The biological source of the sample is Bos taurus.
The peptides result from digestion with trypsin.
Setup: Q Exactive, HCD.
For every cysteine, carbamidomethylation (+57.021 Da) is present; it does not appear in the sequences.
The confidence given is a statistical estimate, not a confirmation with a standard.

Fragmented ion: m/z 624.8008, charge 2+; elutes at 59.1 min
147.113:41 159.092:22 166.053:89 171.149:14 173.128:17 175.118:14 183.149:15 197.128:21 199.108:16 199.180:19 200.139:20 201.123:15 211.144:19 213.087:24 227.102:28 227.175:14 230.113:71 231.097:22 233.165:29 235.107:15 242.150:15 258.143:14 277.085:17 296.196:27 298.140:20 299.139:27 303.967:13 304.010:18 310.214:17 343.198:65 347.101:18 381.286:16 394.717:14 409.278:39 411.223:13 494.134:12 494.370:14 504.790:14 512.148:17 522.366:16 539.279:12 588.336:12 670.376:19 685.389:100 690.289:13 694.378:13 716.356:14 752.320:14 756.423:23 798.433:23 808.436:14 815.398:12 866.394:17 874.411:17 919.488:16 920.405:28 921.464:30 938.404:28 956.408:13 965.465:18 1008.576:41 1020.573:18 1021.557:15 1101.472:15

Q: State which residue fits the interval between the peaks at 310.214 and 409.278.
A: Subtraction gives 99.064, which matches the residue mass of valine (V) (99.068).

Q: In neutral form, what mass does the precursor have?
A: The calculation (m/z − 1.00728) × 2 returns 1247.587 Da.

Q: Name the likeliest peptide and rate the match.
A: LPVVISQCGEM[Oxidation] (very high)

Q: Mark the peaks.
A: y1 166.053 | y4 512.148 | b2 211.144 | b3 310.214 | b4 409.278 | b5 522.366 | y2-64 231.097 | y2-18 277.085 | y4-18 494.134 | a2 183.149 | a4 381.286 | a5 494.370

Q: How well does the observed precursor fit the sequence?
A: The calculated value is m/z 624.8018, and the resulting error is -1.6 ppm.

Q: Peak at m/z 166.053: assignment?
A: m/z 166.053 is y1: the last residue (M), charge 1+.

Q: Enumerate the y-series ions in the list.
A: y1 and y4.